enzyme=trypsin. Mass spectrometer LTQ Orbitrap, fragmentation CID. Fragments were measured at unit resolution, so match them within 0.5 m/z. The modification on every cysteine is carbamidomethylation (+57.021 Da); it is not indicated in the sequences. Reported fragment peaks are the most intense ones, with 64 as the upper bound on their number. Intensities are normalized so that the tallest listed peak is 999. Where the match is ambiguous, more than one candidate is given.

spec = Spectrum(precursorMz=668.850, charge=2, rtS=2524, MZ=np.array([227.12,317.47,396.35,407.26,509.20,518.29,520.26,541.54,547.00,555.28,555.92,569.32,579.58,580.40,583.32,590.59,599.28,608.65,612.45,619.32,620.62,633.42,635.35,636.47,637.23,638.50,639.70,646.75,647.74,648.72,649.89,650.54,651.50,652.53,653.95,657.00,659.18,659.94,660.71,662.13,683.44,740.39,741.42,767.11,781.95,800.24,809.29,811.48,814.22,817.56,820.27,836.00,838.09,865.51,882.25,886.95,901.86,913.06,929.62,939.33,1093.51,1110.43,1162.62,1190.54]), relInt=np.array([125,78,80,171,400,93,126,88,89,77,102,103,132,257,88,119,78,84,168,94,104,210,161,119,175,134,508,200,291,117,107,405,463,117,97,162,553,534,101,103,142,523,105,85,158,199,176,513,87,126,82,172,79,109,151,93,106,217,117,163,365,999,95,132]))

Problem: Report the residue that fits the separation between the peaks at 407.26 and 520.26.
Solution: Subtraction gives 113.00, which matches the residue mass of leucine or isoleucine (L/I) (113.08).

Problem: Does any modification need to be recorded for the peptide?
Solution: No, there is none to report.

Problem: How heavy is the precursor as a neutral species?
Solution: By the relation M = (m/z − 1.00728) × 2, M is 1335.685 Da.

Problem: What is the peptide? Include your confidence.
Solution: {"ILGNGAAGYLMEK": 0.99}

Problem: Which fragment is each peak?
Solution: 227.12 -> b2; 407.26 -> y3; 509.20 -> b6-17; 520.26 -> y4; 555.92 -> y11(2+); 580.40 -> b7-17; 612.45 -> y12(2+); 683.44 -> y5; 740.39 -> y6; 741.42 -> y6+i; 811.48 -> y7; 817.56 -> b9; 939.33 -> y9; 1110.43 -> y11; 1190.54 -> b12